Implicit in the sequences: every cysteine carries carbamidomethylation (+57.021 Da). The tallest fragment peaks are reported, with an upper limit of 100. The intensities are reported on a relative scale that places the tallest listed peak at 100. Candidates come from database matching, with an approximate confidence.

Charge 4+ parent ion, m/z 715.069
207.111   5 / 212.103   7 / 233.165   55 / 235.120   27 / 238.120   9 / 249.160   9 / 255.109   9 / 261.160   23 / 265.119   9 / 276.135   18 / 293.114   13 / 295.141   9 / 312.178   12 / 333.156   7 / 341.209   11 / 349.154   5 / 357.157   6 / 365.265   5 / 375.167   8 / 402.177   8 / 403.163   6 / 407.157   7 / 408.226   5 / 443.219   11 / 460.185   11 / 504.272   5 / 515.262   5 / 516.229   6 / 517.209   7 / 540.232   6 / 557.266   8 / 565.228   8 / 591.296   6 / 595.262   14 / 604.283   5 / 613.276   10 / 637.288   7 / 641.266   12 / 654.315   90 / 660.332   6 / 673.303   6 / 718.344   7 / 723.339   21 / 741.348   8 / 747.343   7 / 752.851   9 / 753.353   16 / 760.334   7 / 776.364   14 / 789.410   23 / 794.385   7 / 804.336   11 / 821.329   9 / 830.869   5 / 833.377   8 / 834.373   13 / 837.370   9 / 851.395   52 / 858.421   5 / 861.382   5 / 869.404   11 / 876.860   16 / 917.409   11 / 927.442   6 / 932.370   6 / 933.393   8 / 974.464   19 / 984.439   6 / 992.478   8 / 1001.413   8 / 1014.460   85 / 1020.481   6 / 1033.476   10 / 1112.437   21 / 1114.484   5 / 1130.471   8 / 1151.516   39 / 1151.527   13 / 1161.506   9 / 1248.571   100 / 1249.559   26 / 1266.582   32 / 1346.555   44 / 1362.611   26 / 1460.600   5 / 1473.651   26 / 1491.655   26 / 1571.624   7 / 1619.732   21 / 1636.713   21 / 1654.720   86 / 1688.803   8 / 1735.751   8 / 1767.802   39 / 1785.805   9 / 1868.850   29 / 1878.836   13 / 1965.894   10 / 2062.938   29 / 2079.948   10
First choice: IFQGSFGGPTLYENPHYQS[Phospho]PNMHR (99%)
Modified residues: phosphorylation on S19
Calculated monoisotopic mass: 2856.2479 Da
Explained intensity: 62%
Organism: Homo sapiens
Residues whose order the peaks leave open: I1-F2, Q3-G8, P9-T10, Y12-E13, P15-H16, Y17-S19, H23-R24
Peaks accounted for:
212.103,int(NP)
233.165,a2
235.120,int(PH)
261.160,b2
265.119,int(YE-CO)
276.135,int(FQ)
293.114,int(YE)
312.178,y2
333.156,int(FQG)
349.154,int(GSFG)
407.157,int(YEN)
443.219,y3
515.262,b5-H2O
540.232,y4-NH3
557.266,y4
637.288,y5-NH3
654.315,y5
718.344,int(PTLYEN)
723.339,y6-H3PO4
776.364,b8-H2O
794.385,b8
851.395,y7-H3PO4
876.860,y13++
933.393,y14++
974.464,b10-H2O
992.478,b10
1014.460,y8-H3PO4
1112.437,y8
1151.516,y9-H3PO4
1248.571,y10-H3PO4
1346.555,y10
1362.611,y11-H3PO4
1460.600,y11
1491.655,y12-H3PO4
1571.624,y12-H2O
1654.720,y13-H3PO4
1767.802,y14-H3PO4
1868.850,y15-H3PO4
1965.894,y16-H3PO4
2079.948,y18-H3PO4

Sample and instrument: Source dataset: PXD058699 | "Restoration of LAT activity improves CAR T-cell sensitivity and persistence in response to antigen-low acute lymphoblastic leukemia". Taxon: Homo sapiens. Enzyme: trypsin. MS/MS acquired on Q Exactive HF-X. Processing: isotope clusters collapsed and converted to charge 1; other peaks left as measured.